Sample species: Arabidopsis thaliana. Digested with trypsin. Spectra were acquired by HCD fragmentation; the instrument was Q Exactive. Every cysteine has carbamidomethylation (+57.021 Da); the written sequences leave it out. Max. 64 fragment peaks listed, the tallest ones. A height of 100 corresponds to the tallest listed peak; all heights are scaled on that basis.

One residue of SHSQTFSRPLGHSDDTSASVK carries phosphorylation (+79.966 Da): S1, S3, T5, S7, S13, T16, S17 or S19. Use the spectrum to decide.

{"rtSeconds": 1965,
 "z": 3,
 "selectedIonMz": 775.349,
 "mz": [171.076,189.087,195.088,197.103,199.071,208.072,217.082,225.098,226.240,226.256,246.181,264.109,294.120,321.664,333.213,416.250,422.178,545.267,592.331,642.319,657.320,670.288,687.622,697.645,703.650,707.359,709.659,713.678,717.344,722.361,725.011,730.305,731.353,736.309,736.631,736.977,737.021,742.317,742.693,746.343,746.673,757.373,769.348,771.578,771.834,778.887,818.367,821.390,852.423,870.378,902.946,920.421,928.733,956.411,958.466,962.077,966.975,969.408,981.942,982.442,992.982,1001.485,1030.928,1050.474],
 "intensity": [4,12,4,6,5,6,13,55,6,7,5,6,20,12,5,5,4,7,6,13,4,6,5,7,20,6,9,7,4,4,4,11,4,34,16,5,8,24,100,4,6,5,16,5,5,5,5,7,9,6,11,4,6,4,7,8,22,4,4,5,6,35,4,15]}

b2 at 225.098 and y19^2 at 1050.474 will fit S3 but will not fit S1. ion(s): y17^2 at 902.946 and y18^2 at 966.975 | fits: S3 | does not fit: T5. Checked against y16^2 at 852.423, y17^2 at 902.946 and y18^2 at 966.975: S3 fits, no fit for S7. Site = S3; peptide = SHS(ph)QTFSRPLGHSDDTSASVK.

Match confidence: 0.99
Peaks accounted for: 171.076 = TS-H2O internal, 189.087 = TS internal, 195.088 = GH internal, 197.103 = a2, 199.071 = DT-H2O internal, 217.082 = DT internal, 225.098 = b2, 246.181 = y2, 294.120 = b3-H3PO4, 333.213 = y3, 422.178 = b4-H3PO4, 592.331 = y6, 657.320 = y13^2, 707.359 = y7, 742.693 = p-H3PO4^3, 746.343 = y20^3, 746.673 = y20^3 isotope, 769.348 = p-H2O^3, 778.887 = y15^2, 852.423 = y16^2, 902.946 = y17^2, 958.466 = y18-NH3^2, 966.975 = y18^2, 1001.485 = y19-H3PO4^2, 1030.928 = b19-H2O^2, 1050.474 = y19^2